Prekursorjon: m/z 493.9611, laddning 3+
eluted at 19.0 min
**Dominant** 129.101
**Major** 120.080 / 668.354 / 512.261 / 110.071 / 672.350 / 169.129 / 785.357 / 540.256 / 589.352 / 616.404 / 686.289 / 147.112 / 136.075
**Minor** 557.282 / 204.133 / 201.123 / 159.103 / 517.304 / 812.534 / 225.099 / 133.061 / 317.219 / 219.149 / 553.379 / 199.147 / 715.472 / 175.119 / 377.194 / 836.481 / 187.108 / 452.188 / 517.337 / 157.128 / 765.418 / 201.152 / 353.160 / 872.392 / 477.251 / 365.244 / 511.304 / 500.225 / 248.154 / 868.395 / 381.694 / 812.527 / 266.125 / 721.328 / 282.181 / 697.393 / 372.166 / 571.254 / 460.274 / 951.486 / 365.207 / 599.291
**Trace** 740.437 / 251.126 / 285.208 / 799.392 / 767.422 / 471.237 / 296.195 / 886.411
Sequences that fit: {"RGYYKPVVSILGK": "near certain"}
Modifications: none
Error: +0.4 ppm
Explained intensity: 41%
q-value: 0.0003
Neutral mass: 1478.861 Da
Residues whose order the peaks leave open: R1-Y3, S9-I10
Annotated peaks: 147.112 y1 +K, 204.133 y2 +G, 317.219 y3 +L, 517.337 y5 +SI, 616.404 y6 +V, 715.472 y7 +V, 812.527 y8 +P, 377.194 b3 +RGY, 540.256 b4 +Y, 668.354 b5 +K, 129.101 y1-H2O, 187.108 y2-NH3, 512.261 a4, 740.437 parent++, 296.195 internal PVV, 136.075 Imm-Y

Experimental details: Enzyme: trypsin.